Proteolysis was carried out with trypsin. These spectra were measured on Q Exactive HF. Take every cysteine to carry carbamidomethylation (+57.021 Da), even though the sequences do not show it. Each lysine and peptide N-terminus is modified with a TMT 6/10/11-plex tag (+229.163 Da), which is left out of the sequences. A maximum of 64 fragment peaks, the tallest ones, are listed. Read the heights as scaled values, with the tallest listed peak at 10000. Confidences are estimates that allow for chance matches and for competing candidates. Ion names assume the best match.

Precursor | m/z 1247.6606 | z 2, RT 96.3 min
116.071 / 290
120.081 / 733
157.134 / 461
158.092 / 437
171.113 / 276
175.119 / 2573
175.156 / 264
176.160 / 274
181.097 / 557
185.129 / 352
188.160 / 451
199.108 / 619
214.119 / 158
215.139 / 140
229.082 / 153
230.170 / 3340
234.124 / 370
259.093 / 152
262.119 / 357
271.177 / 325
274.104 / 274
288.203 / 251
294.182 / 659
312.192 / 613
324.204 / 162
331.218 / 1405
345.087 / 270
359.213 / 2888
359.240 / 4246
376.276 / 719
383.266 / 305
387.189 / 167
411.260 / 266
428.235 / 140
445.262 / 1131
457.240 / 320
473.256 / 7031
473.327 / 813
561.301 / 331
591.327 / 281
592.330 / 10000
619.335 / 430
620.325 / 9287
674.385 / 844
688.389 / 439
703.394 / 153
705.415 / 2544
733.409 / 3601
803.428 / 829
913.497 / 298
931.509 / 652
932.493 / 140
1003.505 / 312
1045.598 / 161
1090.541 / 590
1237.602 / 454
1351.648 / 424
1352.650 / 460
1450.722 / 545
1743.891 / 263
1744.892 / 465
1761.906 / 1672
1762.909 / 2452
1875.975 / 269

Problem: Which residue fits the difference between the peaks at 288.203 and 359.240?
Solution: The observed gap, 71.037, agrees with the residue mass of alanine (A), 71.037.

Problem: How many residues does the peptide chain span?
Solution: A total of 20 residues.

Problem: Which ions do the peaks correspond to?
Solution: 175.119: y1 | 288.203: y2 | 359.240: y3 | 561.301: y5 | 674.385: y6 | 803.428: y7 | 1003.505: y9 | 1090.541: y10 | 1237.602: y11 | 1351.648: y12 | 1450.722: y13 | 1761.906: y16 | 359.213: b1 | 473.256: b2 | 620.325: b3 | 733.409: b4 | 931.509: b6 | 158.092: y1-NH3 | 271.177: y2-NH3 | 457.240: y4-NH3 | 1743.891: y16-H2O | 1744.892: y16-NH3 | 913.497: b6-H2O | 331.218: a1 | 445.262: a2 | 592.330: a3 | 705.415: a4 | 157.134: int. AI-CO | 171.113: int. PT-CO | 181.097: int. PT-H2O | 185.129: int. AI | 199.108: int. PT | 214.119: int. VN | 215.139: int. TI | 234.124: int. NF-CO | 259.093: int. EE | 262.119: int. NF | 274.104: int. SDA | 294.182: int. IPT-H2O | 312.192: int. IPT | 387.189: int. ISDA | 411.260: int. PTIV | 120.081: F immonium | 230.170: tag ion | 1352.650: y12 M+1 | 1762.909: y16 M+1

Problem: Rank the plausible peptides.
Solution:
1. ENFIPTIVNFSAEEISDAIR (prob. 99%)